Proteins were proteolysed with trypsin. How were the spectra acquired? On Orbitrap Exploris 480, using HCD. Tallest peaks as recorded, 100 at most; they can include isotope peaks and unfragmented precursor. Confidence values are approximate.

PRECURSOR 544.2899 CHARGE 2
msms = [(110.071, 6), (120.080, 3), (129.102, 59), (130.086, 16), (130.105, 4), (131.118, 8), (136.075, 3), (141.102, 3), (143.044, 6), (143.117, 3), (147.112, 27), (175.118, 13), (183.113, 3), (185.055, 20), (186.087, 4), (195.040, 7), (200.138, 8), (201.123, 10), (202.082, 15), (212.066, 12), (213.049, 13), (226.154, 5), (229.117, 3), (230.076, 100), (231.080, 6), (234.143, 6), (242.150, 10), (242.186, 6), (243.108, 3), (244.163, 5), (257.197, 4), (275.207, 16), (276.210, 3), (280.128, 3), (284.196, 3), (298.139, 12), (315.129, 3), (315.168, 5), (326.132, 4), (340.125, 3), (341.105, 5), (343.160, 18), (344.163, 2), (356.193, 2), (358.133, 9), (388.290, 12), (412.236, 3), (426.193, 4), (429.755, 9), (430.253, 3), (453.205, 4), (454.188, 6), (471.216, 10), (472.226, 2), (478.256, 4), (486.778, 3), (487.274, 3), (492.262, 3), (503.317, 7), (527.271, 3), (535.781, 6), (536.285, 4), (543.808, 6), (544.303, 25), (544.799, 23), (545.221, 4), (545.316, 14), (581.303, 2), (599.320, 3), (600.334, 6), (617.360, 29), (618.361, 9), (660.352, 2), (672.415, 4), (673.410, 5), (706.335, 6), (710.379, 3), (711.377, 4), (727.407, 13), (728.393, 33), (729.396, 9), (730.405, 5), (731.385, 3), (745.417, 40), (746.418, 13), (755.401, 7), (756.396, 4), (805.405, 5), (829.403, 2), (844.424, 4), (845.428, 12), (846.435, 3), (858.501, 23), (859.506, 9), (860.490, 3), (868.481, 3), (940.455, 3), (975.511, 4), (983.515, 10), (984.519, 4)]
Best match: DNIQNDLKK (99%)
Mass error: -1.6 ppm; Backbone bonds with an ion: 8 of 8; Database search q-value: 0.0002; Observed mass: 1086.565 Da; Stretches of unproven order: none
Peak identities: 147.112 is y1, 275.207 is y2, 388.290 is y3, 503.317 is y4, 617.360 is y5, 745.417 is y6, 858.501 is y7, 429.755 is y7^2, 486.778 is y8^2, 230.076 is b2, 343.160 is b3, 471.216 is b4, 129.102 is y1-18, 130.086 is y1-17, 257.197 is y2-18, 600.334 is y5-17, 727.407 is y6-18, 728.393 is y6-17, 212.066 is b2-18, 213.049 is b2-17, 326.132 is b3-17, 453.205 is b4-18, 454.188 is b4-17, 202.082 is a2, 315.168 is a3, 535.781 is p-17^2, 201.123 is internal DL-28, 229.117 is internal DL, 242.150 is internal IQ, 242.186 is internal LK, 243.108 is internal QN, 356.193 is internal NIQ, 358.133 is internal QND, 130.105 is y1-18+i, 231.080 is b2+i, 276.210 is y2+i, 344.163 is b3+i, 430.253 is y7^2+i, 536.285 is p-17^2+i, 618.361 is y5+i, 729.396 is y6-17+i, 730.405 is y6-17+2i, 746.418 is y6+i, 859.506 is y7+i